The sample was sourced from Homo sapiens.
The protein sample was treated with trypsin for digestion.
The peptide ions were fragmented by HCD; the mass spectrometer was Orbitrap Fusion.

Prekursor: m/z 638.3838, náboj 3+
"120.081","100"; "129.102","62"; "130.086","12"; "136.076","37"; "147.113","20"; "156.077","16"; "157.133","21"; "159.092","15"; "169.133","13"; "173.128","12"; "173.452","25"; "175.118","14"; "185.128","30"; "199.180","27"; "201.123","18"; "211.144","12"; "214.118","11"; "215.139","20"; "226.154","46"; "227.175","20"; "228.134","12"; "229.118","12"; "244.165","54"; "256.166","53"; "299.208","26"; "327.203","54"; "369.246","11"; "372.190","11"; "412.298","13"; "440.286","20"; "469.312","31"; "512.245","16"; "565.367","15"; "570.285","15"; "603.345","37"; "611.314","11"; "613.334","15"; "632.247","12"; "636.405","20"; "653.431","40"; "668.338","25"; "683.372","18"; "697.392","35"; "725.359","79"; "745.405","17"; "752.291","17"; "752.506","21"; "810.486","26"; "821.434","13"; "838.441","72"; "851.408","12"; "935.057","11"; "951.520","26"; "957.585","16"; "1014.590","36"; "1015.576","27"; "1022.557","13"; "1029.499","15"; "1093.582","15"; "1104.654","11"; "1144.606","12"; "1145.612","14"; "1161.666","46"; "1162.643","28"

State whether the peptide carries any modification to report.
No, there is none to report.

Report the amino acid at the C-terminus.
K = lysine.

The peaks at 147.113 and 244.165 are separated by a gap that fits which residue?
Here the gap is 97.052, a match for proline (P) with its residue mass of 97.053.

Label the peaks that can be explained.
147.113 [y1 +K] | 244.165 [y2 +P] | 469.312 [y4 +PK] | 697.392 [y6 +NN] | 810.486 [y7 +I] | 1014.590 [y9 +GF] | 653.431 [b6] | 752.506 [b7 +V] | 129.102 [y1-H2O] | 130.086 [y1-NH3] | 226.154 [y2-H2O] | 1144.606 [y10-NH3] | 169.133 [b3-H2O++] | 565.367 [b5-NH3] | 636.405 [b6-NH3] | 120.081 [immonium F] | 1145.612 [y10-NH3 13C]

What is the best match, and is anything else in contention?
KIILNAVFGFINNPKPK
Estimated confidence: very strong

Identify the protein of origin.
Torsin-1A (TOR1A, O14656), residues 77 to 93.